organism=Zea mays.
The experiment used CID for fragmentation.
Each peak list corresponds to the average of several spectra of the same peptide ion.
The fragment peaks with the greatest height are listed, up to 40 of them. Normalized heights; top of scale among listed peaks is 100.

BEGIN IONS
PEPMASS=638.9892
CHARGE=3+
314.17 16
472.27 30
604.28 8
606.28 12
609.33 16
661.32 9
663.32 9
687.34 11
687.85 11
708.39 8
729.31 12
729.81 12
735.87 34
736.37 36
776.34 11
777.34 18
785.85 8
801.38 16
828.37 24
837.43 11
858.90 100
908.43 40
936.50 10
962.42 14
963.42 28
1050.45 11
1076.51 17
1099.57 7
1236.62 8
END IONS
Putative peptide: VVDMPHHYVEVHPDIK
P(correct): 99%
Runners-up: n/a
Share of listed intensity explained: 71%
Backbone bonds with an ion: 13 of 15
Order not fixed by the main ion series: P13-D14, I15-K16
What each peak is:
314.17  b3
472.27  y4
604.28  b10 2+
609.33  y5
687.34  y11 2+
687.85  y11 2+ M+1
708.39  y6
735.87  y12 2+
736.37  y12 2+ M+1
801.38  y13 2+
828.37  b14 2+
837.43  y7
858.90  y14 2+
908.43  y15 2+
936.50  y8
1099.57  y9
1236.62  y10